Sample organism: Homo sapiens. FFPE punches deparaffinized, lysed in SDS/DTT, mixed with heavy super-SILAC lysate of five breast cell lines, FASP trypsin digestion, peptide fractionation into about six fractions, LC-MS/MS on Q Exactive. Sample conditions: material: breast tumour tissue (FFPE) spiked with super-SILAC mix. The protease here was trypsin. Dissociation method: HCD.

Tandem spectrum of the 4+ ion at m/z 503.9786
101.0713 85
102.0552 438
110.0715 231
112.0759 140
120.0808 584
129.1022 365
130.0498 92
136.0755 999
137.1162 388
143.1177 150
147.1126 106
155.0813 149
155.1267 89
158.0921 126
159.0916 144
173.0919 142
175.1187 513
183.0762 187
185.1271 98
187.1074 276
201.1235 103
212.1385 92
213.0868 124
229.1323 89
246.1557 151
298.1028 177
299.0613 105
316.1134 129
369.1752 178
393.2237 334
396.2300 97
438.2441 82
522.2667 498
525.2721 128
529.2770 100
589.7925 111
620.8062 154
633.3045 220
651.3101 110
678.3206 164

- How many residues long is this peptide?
  17 residues long.

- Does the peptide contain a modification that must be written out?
  Negative.

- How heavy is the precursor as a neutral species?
  With 1.00728 as the proton mass, (m/z − 1.00728) × 4 = 2011.885 Da.

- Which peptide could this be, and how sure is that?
  EADVDQDGRVNYEEFAR (0.99)

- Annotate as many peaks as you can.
  y1 175.1187, y2 246.1557, y3 393.2237, y4 522.2667, y5 651.3101, y10++ 620.8062, y11++ 678.3206, b3 316.1134, y1-NH3 158.0921, y2-NH3 229.1323, y5-H2O 633.3045, b2-H2O 183.0762, b3-H2O 298.1028, a1 102.0552, a2 173.0919, imm(Q) 101.0713, imm(F) 120.0808, imm(Y) 136.0755